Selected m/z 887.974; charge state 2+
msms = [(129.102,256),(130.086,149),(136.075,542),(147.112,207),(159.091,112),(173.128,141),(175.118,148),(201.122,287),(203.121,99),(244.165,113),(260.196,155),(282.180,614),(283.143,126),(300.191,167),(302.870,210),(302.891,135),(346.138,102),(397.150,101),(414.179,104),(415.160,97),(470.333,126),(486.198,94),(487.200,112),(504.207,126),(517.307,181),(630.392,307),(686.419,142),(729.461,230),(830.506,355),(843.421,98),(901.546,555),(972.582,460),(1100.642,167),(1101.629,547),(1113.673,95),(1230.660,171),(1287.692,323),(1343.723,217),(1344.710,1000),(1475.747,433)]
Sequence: ISVMGGEQ[+0.9840]AATVLATVAR (confidence 98%)
Theoretical neutral mass: 1773.9295 Da
Matched intensity: 62%
Backbone bonds with an ion: 13 of 17
Source protein: Methylcrotonoyl-CoA carboxylase beta chain, mitochondrial (Mccc2, Q3ULD5)
Protein's organism: Mus musculus
Stretches of unproven order: I1-S2, A14-A17
Peak annotations: 173.128: a2; 175.118: y1; 201.122: b2; 282.180: b3-18; 300.191: b3; 517.307: y5; 630.392: y6; 729.461: y7; 830.506: y8; 901.546: y9; 972.582: y10; 1101.629: y11; 1230.660: y12; 1287.692: y13; 1344.710: y14; 1475.747: y15

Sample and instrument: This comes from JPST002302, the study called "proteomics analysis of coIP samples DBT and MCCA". The specimen is from Mus musculus. Conditions of this sample: genotype: wild type; treatment: anti-MCCA antibody pull-down. Proteins were digested with trypsin. Tandem mass spectra were obtained on Q Exactive by means of HCD fragmentation.